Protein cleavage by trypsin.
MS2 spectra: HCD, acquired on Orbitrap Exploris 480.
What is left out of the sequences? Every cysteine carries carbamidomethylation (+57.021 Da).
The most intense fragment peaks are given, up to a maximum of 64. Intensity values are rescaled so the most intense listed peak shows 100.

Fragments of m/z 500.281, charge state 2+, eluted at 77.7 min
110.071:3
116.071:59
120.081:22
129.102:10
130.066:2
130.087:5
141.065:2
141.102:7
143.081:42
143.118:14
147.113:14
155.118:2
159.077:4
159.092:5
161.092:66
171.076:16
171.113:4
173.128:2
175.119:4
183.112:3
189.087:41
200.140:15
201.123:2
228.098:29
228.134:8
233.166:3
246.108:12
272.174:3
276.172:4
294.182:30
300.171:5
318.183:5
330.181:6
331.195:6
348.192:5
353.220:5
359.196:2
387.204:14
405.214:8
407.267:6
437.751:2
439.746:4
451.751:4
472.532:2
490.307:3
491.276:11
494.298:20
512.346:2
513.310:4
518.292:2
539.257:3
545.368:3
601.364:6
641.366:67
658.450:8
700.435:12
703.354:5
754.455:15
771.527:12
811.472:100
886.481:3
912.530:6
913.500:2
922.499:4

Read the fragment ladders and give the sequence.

For precursor m/z 500.281 and charge 2+: neutral mass 998.547 Da.

Beginning at water plus a proton (19.018), read the y ions from the C-terminus:
y1 147.113: +128.095 = K
y2 294.182: +147.069 = F
y3 407.267: +113.085 = L/I
y4 494.298: +87.031 = S
y5 641.366: +147.068 = F
y6 754.455: +113.089 = L/I
y7 811.472: +57.017 = G
y8 912.530: +101.058 = T
Step from the last y ion to MH+: 87.02 = S

b-ion series, N-terminus onward, starting at 1.007 (a proton):
b2 189.087: +188.080 = a mass that would fit G + M, or S + T
b3 246.108: +57.021 = G
b4 359.196: +113.088 = L/I

The matched peptide reads STGIFSIFK and has a calculated mass of 998.544 Da. Telling L from I takes more than these masses.

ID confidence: 99%
Ion assignments: [(147.11, "y1+"), (294.18, "y2+"), (407.27, "y3+"), (494.30, "y4+"), (641.37, "y5+"), (754.46, "y6+"), (811.47, "y7+"), (912.53, "y8+"), (189.09, "b2+"), (246.11, "b3+"), (359.20, "b4+"), (129.10, "y1-H2O+"), (130.09, "y1-NH3+"), (276.17, "y2-H2O+"), (171.08, "b2-H2O+"), (228.10, "b3-H2O+"), (161.09, "a2+"), (491.28, "precursor-H2O++"), (141.07, "int(TG-H2O)"), (143.12, "int(GI-CO)"), (159.08, "int(TG)"), (171.11, "int(GI)"), (173.13, "int(SI-CO)"), (183.11, "int(SI-H2O)"), (201.12, "int(SI)"), (318.18, "int(GIF)"), (330.18, "int(IFS-H2O)"), (348.19, "int(IFS)"), (405.21, "int(GIFS)"), (120.08, "F immonium")]